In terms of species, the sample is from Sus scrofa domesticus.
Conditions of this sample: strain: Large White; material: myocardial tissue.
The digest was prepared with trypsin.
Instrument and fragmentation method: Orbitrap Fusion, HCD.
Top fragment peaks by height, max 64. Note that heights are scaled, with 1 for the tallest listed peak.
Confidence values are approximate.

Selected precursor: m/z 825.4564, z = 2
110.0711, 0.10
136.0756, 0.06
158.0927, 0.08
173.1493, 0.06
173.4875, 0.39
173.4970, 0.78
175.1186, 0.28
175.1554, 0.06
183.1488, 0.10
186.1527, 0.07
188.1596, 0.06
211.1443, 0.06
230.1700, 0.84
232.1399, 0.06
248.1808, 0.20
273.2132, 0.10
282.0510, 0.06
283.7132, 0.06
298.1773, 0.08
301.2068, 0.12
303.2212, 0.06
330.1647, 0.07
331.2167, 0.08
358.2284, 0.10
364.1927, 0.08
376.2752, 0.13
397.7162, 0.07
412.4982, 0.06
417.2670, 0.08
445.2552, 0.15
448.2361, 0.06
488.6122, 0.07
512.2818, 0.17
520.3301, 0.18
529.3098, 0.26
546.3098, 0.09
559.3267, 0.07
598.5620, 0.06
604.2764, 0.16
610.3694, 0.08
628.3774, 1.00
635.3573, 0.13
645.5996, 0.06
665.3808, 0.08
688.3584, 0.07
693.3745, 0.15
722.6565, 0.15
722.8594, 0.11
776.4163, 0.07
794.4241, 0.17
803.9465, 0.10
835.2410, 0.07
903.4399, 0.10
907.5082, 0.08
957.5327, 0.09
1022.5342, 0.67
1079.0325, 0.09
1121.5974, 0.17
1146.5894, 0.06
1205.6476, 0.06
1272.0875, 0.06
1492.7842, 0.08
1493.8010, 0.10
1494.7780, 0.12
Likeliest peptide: (tmt)-AGSTFTIDVPISGR, probability 0.99
Modifications: a TMT 6/10/11-plex tag on the N-terminus
Mass error: -0.3 ppm
Backbone bonds with an ion: 11 of 13
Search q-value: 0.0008
Measured neutral mass: 1648.898 Da
Stretches of unproven order: P10-S12
Annotation:
110.0711, 0.10 unknown
136.0756, 0.06 unknown
158.0927, 0.08 y1-NH3
173.1493, 0.06 unknown
173.4875, 0.39 unknown
173.4970, 0.78 unknown
175.1186, 0.28 y1
175.1554, 0.06 unknown
183.1488, 0.10 PI-CO internal
186.1527, 0.07 unknown
188.1596, 0.06 unknown
211.1443, 0.06 PI internal
230.1700, 0.84 cleaved tag
232.1399, 0.06 y2
248.1808, 0.20 unknown
273.2132, 0.10 a1
282.0510, 0.06 unknown
283.7132, 0.06 unknown
298.1773, 0.08 PIS internal
301.2068, 0.12 b1
303.2212, 0.06 unknown
330.1647, 0.07 TID internal
331.2167, 0.08 unknown
358.2284, 0.10 b2
364.1927, 0.08 unknown
376.2752, 0.13 unknown
397.7162, 0.07 unknown
412.4982, 0.06 unknown
417.2670, 0.08 a3
445.2552, 0.15 b3
448.2361, 0.06 unknown
488.6122, 0.07 unknown
512.2818, 0.17 y5-NH3
520.3301, 0.18 unknown
529.3098, 0.26 y5
546.3098, 0.09 b4
559.3267, 0.07 unknown
598.5620, 0.06 unknown
604.2764, 0.16 unknown
610.3694, 0.08 y6-H2O
628.3774, 1.00 y6
635.3573, 0.13 unknown
645.5996, 0.06 unknown
665.3808, 0.08 a5
688.3584, 0.07 unknown
693.3745, 0.15 b5
722.6565, 0.15 unknown
722.8594, 0.11 unknown
776.4163, 0.07 b6-H2O
794.4241, 0.17 b6
803.9465, 0.10 unknown
835.2410, 0.07 unknown
903.4399, 0.10 unknown
907.5082, 0.08 b7
957.5327, 0.09 y9
1022.5342, 0.67 b8
1079.0325, 0.09 unknown
1121.5974, 0.17 b9
1146.5894, 0.06 unknown
1205.6476, 0.06 y11
1272.0875, 0.06 unknown
1492.7842, 0.08 unknown
1493.8010, 0.10 unknown
1494.7780, 0.12 unknown